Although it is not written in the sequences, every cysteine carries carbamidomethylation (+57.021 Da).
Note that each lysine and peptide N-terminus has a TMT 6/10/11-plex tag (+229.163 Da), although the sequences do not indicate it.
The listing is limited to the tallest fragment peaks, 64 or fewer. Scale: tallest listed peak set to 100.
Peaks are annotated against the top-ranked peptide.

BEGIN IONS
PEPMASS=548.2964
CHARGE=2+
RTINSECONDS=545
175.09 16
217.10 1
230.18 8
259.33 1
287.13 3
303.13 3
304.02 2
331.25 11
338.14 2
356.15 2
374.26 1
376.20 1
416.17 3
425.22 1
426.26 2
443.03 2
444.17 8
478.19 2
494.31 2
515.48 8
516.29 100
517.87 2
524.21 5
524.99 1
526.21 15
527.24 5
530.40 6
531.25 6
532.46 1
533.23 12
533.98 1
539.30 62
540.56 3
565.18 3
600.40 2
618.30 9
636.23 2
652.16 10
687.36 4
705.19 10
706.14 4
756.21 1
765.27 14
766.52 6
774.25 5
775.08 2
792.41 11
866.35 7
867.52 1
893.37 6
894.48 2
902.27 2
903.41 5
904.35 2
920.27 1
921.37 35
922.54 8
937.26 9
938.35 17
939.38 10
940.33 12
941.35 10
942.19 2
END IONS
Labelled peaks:
- y1, 175.09
- y2-17, 287.13
- a1, 303.13
- b1, 331.25
- a2, 416.17
- b2-18, 426.26
- b2, 444.17
- y4, 478.19
- b3, 531.25
- parent-18(2+), 539.30
- y5, 565.18
- b4, 618.30
- y6, 652.16
- b5-18, 687.36
- b5, 705.19
- b5 13C, 706.14
- y7, 765.27
- b6-18, 774.25
- b6-18 13C, 775.08
- b6, 792.41
- a7, 893.37
- b7-18, 903.41
- b7-18 13C, 904.35
- b7, 921.37
- b7 13C, 922.54
Potential peptides:
#1 TISSSSER: 99%
Modifications: only the fixed ones
Matched intensity: 48%
Bonds covered: 7 of 7
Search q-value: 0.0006
Source protein: Phosphatidylinositol-3-phosphate phosphatase MTMR1 (Mtmr1, Q9Z2C4)
Location: 647-654
Neutral mass: 1094.578 Da

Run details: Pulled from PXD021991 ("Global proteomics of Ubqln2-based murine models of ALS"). The study's record names Homo sapiens and Mus musculus. Sample details: material: hippocampus; tmt channels: Ubqln2 knockout and wild type littermates mixed; method: TMT10-plex SPS-MS3, Orbitrap Fusion; fraction: 10. Protease used: trypsin. MS2 fragmentation method: CID. Fragments were measured at unit resolution, so match them within 0.5 m/z.